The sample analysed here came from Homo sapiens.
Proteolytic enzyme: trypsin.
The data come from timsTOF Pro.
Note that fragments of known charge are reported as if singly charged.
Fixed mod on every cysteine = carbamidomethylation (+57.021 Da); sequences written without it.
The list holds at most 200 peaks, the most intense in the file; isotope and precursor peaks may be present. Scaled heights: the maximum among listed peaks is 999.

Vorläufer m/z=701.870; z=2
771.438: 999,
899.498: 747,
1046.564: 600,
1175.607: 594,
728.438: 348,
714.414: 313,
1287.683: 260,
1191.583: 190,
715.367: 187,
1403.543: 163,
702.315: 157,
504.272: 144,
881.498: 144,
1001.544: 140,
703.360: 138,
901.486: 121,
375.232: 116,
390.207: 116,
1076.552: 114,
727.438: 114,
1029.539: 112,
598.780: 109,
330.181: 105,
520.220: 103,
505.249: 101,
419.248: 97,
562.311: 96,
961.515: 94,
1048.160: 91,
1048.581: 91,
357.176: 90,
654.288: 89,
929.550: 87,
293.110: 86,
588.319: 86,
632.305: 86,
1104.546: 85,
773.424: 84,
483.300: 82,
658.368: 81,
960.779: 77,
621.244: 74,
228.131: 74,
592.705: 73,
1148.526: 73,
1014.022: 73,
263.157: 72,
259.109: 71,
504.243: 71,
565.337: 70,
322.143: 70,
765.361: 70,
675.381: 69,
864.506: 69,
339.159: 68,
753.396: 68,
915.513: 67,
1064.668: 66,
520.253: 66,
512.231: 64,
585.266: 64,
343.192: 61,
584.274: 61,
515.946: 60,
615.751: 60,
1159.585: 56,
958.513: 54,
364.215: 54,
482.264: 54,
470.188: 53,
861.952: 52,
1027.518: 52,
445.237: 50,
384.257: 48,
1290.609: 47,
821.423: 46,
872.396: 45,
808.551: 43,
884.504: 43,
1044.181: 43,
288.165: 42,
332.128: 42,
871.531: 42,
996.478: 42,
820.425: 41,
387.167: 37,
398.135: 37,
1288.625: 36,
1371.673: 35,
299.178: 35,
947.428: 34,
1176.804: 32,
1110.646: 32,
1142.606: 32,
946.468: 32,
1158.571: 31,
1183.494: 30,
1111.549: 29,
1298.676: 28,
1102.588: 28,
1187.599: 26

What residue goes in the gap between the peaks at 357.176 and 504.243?
Observed difference: 147.067. Matching residue: phenylalanine (F). Residue mass: 147.068.

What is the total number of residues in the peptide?
It has 12 residues.

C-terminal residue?
Arginine, written R.

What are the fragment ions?
375.232 [y3+]; 504.272 [y4+]; 714.414 [y6+]; 771.438 [y7+]; 899.498 [y8+]; 1046.564 [y9+]; 1175.607 [y10+]; 228.131 [b2+]; 357.176 [b3+]; 504.243 [b4+]; 632.305 [b5+]; 881.498 [y8-H2O+]; 1029.539 [y9-NH3+]; 1158.571 [y10-NH3+]; 339.159 [b3-H2O+]

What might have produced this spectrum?
1) NLEFQGPLEISR | 0.99